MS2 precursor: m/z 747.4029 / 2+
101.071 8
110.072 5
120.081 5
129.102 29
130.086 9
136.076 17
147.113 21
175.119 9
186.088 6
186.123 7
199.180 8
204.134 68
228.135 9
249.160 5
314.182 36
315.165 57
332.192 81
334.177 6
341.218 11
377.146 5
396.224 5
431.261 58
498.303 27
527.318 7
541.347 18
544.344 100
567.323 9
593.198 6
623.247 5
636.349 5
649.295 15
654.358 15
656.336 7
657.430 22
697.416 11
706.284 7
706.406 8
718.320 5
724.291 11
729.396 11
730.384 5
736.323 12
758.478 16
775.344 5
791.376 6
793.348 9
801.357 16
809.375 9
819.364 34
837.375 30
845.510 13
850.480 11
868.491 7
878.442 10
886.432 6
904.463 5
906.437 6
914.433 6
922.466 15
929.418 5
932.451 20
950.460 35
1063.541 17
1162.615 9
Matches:
1) ILDRC(+47.98)STILVQGK [fairly high]
Modified residues: trioxidation on C5 | Molecular formula: C62H112N18O22S | Calculated monoisotopic mass: 1492.7919 Da | Error: -0.5 ppm | Bonds covered: 9 of 12 | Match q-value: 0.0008 | Protein's organism: Mus musculus | Stretches of unproven order: I1-R4
Fragment annotation: y5 at 544.34, y3 at 332.19, y2 at 204.13, y4 at 431.26, y3-17 at 315.17, y3-18 at 314.18, b8 at 950.46, b7-18 at 819.36, b7 at 837.38, y1-18 at 129.10, b4 at 498.30, y6 at 657.43, y1 at 147.11, b8-18 at 932.45, b9 at 1063.54, y7 at 758.48, b5 at 649.30, a8 at 922.47, y8 at 845.51, b6 at 736.32, int LVQ at 341.22, y1-17 at 130.09, int VQ at 228.14, b10 at 1162.62, imm. Q at 101.07, a2 at 199.18, y2-18 at 186.12, y5-17 at 527.32, int QG at 186.09, b6-18 at 718.32

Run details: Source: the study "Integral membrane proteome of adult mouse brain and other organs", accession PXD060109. Sample species: Mus musculus. Sample conditions: genotype: wild type; material: forebrain; extract: integral membrane fraction (carbonate-extracted); time: adult. The protease used was trypsin.